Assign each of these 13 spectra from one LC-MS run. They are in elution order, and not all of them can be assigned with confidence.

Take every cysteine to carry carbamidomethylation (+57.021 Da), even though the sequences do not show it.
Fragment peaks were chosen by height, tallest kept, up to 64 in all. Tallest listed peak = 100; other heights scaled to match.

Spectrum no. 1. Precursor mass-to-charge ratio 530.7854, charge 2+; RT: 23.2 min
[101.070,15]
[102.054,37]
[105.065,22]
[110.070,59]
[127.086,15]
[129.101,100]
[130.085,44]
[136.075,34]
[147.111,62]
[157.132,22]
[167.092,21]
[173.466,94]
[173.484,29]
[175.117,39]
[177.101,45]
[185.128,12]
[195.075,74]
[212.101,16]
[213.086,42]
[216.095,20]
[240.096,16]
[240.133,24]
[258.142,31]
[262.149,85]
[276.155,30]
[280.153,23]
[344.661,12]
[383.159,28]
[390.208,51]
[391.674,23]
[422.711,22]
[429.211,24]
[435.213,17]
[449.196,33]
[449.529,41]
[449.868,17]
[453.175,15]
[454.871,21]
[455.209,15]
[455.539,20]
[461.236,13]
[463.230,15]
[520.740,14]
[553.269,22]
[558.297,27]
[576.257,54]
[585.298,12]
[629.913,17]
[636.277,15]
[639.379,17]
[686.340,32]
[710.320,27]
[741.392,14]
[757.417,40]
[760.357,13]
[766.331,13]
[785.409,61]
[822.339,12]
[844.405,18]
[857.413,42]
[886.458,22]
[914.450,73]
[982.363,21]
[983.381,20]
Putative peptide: no confident match

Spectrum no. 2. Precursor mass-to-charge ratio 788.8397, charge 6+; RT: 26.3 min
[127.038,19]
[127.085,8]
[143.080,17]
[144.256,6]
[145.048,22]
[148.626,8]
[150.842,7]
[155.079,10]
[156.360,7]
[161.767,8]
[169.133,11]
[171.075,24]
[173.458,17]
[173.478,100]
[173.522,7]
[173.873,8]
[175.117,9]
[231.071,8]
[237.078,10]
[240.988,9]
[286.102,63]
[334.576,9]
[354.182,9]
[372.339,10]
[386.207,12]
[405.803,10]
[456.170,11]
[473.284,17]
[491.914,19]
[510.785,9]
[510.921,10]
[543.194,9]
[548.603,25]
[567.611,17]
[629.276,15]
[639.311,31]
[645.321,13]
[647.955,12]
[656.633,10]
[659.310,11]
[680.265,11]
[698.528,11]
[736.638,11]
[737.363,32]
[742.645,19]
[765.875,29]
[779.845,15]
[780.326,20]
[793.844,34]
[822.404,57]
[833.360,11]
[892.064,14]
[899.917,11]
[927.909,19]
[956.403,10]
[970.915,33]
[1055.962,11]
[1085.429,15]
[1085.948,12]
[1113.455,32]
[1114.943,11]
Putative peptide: not identified

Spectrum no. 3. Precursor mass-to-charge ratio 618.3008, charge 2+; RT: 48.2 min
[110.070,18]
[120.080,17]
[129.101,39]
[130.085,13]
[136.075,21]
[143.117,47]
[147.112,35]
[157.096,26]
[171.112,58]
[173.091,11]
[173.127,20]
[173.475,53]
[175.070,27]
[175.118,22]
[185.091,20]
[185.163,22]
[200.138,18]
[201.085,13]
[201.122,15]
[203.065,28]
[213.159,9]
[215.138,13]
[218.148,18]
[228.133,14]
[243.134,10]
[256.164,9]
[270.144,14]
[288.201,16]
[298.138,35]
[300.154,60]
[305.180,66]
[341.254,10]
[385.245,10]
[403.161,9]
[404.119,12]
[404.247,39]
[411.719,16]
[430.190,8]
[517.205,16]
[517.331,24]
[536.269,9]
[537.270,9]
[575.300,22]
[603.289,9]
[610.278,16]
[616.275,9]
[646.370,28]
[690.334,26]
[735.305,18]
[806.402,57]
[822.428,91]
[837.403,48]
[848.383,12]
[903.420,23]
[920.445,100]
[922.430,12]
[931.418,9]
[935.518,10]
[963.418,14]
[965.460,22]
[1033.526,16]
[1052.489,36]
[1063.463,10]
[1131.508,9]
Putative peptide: QATECEKELK
Confidence: 70%
Alternative assignments: anything else, 30%
Peak assignments: {"129.10": "y1-18", "130.09": "y1-17", "147.11": "y1", "430.19": "b4", "517.33": "y4", "646.37": "y5", "806.40": "y6"}
Probably mixed in: SPSQFDASELR [z=2] - y1 175.12, b2 185.09, y2 288.20, y6 690.33, y7 837.40, y8 965.46, y9 1052.49

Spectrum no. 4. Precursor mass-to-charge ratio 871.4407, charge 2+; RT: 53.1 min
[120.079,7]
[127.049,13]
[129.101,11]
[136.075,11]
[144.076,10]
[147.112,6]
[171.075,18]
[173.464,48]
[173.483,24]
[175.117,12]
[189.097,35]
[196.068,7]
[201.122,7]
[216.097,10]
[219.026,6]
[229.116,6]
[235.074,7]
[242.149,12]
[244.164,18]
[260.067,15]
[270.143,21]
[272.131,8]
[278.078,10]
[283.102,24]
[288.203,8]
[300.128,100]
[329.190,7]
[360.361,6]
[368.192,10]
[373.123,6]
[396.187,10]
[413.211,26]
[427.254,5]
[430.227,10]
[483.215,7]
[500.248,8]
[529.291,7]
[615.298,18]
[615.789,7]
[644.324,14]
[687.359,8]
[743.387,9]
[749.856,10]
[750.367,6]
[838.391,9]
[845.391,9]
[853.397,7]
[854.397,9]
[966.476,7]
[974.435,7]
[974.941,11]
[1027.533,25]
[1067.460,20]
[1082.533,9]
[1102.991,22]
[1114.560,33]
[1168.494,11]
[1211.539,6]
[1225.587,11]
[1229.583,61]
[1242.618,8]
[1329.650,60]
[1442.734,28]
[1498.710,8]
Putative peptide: GANGLPGMLGQKGEMGPK
Confidence: 60%
Alternative assignments: anything else, 40%
Peak assignments: {"129.10": "y1-18", "147.11": "y1", "244.16": "y2", "272.13": "a4", "283.10": "b4-17", "300.13": "b4", "396.19": "b5-17", "413.21": "b5", "749.86": "b16^2+", "1329.65": "y13", "1442.73": "y14", "1498.71": "b16"}

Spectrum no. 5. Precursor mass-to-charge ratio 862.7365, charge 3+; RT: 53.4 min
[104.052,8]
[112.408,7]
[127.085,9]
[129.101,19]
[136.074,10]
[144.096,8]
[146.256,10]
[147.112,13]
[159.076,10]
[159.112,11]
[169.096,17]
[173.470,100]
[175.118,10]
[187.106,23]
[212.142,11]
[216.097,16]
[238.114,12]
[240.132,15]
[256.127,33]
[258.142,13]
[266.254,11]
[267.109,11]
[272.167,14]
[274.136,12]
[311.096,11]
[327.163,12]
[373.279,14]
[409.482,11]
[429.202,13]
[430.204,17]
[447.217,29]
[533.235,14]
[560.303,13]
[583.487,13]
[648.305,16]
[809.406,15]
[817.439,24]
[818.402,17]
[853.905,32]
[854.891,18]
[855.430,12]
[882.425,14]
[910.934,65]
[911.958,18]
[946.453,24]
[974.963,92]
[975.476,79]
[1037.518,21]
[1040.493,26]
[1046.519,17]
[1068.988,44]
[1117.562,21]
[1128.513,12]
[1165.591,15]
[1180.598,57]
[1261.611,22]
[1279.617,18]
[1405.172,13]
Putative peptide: no confident match

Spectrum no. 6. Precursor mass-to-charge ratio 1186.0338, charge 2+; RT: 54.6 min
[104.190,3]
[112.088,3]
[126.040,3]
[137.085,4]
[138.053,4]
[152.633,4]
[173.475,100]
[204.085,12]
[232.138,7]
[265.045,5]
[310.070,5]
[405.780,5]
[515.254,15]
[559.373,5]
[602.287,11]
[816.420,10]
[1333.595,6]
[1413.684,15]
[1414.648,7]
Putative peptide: VCDPDQDQPSNAEVTLSPADGR
Confidence: 60%
Alternative assignments: anything else, 40%
Peak assignments: {"232.14": "y2", "515.25": "y5", "602.29": "y6", "816.42": "y8", "1413.68": "y14"}

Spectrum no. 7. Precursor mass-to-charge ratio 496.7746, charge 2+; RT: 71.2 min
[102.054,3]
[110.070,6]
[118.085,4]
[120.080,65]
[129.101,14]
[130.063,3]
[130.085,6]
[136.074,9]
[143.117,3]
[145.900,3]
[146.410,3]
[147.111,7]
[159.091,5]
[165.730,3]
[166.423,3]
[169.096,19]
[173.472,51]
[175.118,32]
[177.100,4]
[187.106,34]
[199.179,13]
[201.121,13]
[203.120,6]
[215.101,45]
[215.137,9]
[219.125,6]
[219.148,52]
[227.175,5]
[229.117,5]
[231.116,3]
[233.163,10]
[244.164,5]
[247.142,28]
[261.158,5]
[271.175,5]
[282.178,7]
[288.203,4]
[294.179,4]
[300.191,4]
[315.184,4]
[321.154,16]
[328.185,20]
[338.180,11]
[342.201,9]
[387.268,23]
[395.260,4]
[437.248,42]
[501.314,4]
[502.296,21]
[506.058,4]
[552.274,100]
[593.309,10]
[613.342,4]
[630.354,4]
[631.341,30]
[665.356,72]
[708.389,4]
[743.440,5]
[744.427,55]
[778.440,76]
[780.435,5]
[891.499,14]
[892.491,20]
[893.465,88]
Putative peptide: VDLLDVYR
Confidence: 99%
PTMs: none
Peak assignments: {"136.07": "immonium Y", "175.12": "y1", "187.11": "a2", "199.18": "LL-28 internal", "201.12": "DL-28 internal", "215.10": "b2", "227.18": "LL internal", "229.12": "DL internal", "300.19": "a3", "321.15": "y2-17", "328.19": "b3", "338.18": "y2", "342.20": "DLL internal", "437.25": "y3", "552.27": "y4", "665.36": "y5", "778.44": "y6", "893.47": "y7"}
Probably mixed in: VFLENVIR [z=2] - b2 247.14, y2 288.20, y3 387.27, y4 501.31, y5 630.35, y6 743.44

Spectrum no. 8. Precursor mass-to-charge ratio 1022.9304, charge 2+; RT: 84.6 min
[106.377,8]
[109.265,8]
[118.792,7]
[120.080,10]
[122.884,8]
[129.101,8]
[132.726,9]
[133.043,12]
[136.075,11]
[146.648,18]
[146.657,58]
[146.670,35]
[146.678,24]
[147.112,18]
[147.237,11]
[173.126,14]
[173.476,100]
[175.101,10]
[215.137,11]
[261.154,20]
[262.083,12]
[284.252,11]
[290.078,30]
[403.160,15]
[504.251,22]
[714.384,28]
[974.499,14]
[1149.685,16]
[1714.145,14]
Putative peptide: CELCDDGFYGNPLGWGGK
Confidence: 90%
PTMs: only the fixed ones
Peak assignments: {"120.08": "immonium F", "129.10": "y1-18", "133.04": "a1", "136.08": "immonium Y", "147.11": "y1", "261.15": "y3", "262.08": "a2", "290.08": "b2", "403.16": "b3", "504.25": "y5", "714.38": "y7"}

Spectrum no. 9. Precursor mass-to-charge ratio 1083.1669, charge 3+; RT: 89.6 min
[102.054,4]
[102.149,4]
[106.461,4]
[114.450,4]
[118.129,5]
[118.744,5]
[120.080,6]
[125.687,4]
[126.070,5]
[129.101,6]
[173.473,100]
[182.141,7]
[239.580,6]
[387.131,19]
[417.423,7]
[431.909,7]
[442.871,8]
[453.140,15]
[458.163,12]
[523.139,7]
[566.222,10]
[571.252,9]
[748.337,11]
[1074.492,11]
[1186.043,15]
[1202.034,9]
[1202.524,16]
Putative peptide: unidentified

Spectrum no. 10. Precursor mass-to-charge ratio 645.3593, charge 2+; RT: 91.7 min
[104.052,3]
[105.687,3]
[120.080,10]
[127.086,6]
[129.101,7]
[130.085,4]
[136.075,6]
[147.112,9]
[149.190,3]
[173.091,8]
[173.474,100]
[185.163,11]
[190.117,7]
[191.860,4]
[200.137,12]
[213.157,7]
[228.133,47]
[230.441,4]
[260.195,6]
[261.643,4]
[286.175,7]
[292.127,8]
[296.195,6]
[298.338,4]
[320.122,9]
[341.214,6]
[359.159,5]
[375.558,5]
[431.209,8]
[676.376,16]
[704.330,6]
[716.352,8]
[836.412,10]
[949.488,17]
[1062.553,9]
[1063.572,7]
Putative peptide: INILCPWFVK
Confidence: 90%
PTMs: only the fixed ones
Peak assignments: {"120.08": "immonium F", "129.10": "y1-18", "130.09": "y1-17", "147.11": "y1", "200.14": "a2", "228.13": "b2", "341.21": "b3", "676.38": "y5", "836.41": "y6", "949.49": "y7"}

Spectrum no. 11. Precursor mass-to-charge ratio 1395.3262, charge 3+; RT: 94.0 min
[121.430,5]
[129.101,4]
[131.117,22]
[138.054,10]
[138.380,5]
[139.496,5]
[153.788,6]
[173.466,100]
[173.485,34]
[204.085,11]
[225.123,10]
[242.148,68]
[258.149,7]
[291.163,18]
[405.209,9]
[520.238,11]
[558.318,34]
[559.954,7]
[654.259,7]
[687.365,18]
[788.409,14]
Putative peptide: LQYDPSTSLDILNNGHSFQVTFADNDDSSTLTEGPISGK
Confidence: 60%
Alternative assignments: anything else, 40%
Peak assignments: {"129.10": "y1-18", "225.12": "b2-17", "242.15": "b2", "291.16": "y3", "405.21": "b3", "520.24": "b4", "558.32": "y6", "687.37": "y7", "788.41": "y8"}

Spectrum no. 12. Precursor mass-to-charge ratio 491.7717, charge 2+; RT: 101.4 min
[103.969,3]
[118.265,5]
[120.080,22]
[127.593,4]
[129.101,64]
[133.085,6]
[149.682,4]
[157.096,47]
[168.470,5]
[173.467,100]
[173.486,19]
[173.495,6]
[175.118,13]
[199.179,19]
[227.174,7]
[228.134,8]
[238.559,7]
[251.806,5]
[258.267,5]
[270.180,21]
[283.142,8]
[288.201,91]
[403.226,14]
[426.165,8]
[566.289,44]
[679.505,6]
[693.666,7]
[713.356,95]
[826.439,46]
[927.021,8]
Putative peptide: none found

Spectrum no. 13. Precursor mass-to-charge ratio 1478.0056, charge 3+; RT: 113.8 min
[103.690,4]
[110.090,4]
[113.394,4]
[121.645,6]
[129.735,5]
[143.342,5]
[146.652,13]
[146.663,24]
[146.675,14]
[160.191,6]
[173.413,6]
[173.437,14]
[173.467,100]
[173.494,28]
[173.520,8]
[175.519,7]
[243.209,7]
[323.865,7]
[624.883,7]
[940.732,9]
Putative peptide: unidentified

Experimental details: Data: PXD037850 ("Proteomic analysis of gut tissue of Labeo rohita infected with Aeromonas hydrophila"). Sample source (organism): Labeo rohita. Conditions of this sample: material: intestine tissue; treatment: vehicle (PBS injection); time: 48 hours post infection. For digestion, trypsin was used. Precursors were fragmented using HCD; instrument: Orbitrap Fusion.